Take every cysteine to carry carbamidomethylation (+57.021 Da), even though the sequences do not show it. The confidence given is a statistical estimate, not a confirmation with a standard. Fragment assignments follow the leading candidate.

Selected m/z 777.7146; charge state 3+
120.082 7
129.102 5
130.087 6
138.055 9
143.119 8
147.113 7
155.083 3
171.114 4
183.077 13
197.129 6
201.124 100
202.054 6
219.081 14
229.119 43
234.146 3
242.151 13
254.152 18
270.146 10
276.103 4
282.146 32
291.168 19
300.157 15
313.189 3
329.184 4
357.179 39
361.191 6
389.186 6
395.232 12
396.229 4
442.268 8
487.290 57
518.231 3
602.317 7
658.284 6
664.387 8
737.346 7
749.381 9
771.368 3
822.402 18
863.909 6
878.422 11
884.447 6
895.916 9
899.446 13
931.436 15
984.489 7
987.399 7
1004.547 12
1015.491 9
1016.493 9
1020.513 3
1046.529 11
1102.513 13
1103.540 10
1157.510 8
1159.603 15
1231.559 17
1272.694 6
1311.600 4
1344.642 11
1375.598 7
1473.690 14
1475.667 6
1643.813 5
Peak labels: 147.113 (y1) | 234.146 (y2) | 291.168 (y3) | 487.290 (y5) | 602.317 (y6) | 749.381 (y7) | 878.422 (y8) | 1015.491 (y9) | 1102.513 (y10) | 1231.559 (y11) | 1344.642 (y12) | 1473.690 (y13) | 737.346 (y13++) | 1643.813 (y15) | 822.402 (y15++) | 895.916 (y16++) | 931.436 (y17++) | 1016.493 (y19++) | 229.119 (b2) | 300.157 (b3) | 357.179 (b4) | 129.102 (y1-H2O) | 130.087 (y1-NH3) | 984.489 (y19-CH4SO++) | 282.146 (b3-H2O) | 201.124 (a2) | 329.184 (a4) | 143.119 (int. GI-CO) | 171.114 (int. GI) | 197.129 (int. PV) | 219.081 (int. AM[Oxidation]) | 242.151 (int. IAG) | 254.152 (int. PVG) | 276.103 (int. AM[Oxidation]G) | 313.189 (int. AGIA) | 389.186 (int. GIAM[Oxidation]) | 120.082 (F immonium)
Candidate sequences:
1. DIAGIAM[Oxidation]GIEIESHEFDPVGSK, 99%
Mods: oxidation on M7; Monoisotopic mass: 2330.1100 Da; Error: +5.1 ppm; Bond coverage: 18 of 21; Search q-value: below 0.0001; Protein's organism: Arabidopsis thaliana; Neutral mass: 2330.122 Da; Residues whose order the peaks leave open: D1-I2, G8-I9, P18-V19

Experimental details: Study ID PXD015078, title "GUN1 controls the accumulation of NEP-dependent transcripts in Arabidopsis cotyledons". The sample under study is from Arabidopsis thaliana. Recorded for this sample: strain: Col-0; genotype: wild type; material: seedlings (cotyledons); treatment: none (no lincomycin); time: 6 days after sowing; extract: soluble protein fraction. Proteins were proteolysed with trypsin. The instrument used was Q Exactive.